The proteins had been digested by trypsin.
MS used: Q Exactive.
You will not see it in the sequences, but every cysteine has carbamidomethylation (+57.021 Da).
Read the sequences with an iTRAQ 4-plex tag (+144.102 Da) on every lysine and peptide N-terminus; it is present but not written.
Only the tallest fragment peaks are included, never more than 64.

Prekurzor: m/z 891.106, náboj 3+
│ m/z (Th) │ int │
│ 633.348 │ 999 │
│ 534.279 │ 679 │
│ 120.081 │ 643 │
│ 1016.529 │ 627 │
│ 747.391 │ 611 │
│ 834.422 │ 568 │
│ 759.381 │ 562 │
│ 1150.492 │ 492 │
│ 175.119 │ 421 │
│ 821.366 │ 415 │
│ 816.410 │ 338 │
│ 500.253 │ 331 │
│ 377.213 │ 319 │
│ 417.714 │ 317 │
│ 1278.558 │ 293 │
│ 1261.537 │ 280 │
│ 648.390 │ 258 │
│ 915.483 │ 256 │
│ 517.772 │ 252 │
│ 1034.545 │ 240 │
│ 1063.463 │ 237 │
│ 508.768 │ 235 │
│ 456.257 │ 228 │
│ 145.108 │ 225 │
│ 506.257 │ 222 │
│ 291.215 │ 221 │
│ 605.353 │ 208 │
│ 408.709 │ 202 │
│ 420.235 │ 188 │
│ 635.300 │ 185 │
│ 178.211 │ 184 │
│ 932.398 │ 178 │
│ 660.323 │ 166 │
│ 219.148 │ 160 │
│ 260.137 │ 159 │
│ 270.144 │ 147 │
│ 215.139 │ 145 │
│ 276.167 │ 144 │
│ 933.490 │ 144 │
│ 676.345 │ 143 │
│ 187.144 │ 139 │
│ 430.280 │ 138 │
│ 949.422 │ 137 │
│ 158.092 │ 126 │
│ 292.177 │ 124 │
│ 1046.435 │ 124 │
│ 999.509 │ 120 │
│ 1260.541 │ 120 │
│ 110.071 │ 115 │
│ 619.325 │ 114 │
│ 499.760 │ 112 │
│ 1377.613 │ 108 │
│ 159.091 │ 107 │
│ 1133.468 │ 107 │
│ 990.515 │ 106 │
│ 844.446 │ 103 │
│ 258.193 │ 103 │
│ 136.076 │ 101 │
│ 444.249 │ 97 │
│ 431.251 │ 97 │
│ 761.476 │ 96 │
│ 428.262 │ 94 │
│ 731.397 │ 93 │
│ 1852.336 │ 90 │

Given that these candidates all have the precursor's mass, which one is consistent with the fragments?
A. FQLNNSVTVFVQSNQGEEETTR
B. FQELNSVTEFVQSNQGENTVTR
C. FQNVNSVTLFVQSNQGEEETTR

C, namely FQNVNSVTLFVQSNQGEEETTR. The b and y ions that match come to 13 for A, 4 for B and 19 for C.

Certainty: 0.99
Fragment ions: 120.08: immonium F; 145.11: cleaved tag; 158.09: y_1-17; 175.12: y_1; 187.14: int TL-28; 215.14: int TL; 276.17: y_2; 292.18: b_1; 377.21: y_3; 420.24: b_2; 506.26: y_4; 534.28: b_3; 605.35: a_4; 633.35: b_4; 635.30: y_5; 747.39: b_5; 816.41: b_6-18; 821.37: y_7; 834.42: b_6; 915.48: b_7-18; 932.40: y_8-17; 933.49: b_7; 949.42: y_8; 1016.53: b_8-18; 1034.55: b_8; 1046.44: y_9-17; 1063.46: y_9; 1133.47: y_10-17; 1150.49: y_10; 1260.54: y_11-18; 1261.54: y_11-17; 1278.56: y_11; 1377.61: y_12